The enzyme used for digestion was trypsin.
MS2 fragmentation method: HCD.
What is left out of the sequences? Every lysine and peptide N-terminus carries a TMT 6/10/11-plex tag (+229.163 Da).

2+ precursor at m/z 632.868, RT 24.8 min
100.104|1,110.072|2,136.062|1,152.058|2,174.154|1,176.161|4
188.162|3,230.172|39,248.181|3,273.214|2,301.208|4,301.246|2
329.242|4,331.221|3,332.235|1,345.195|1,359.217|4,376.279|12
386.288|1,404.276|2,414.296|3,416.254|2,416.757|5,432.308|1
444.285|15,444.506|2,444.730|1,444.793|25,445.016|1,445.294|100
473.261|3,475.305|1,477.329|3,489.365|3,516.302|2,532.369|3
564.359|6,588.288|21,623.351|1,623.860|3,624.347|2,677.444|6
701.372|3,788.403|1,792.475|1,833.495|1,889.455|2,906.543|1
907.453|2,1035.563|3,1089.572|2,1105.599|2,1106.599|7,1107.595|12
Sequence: ENDISTK, high
Modifications: only the fixed ones
Backbone bonds with an ion: 6 of 6
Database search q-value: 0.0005
Observed mass: 1263.721 Da
Fragment matches: [(230.172, "cleaved tag"), (331.221, "a1"), (359.217, "b1"), (376.279, "y1"), (473.261, "b2"), (477.329, "y2"), (564.359, "y3"), (588.288, "b3"), (623.860, "prec-H2O 2+"), (624.347, "prec-NH3 2+"), (677.444, "y4"), (701.372, "b4"), (788.403, "b5"), (792.475, "y5"), (889.455, "b6")]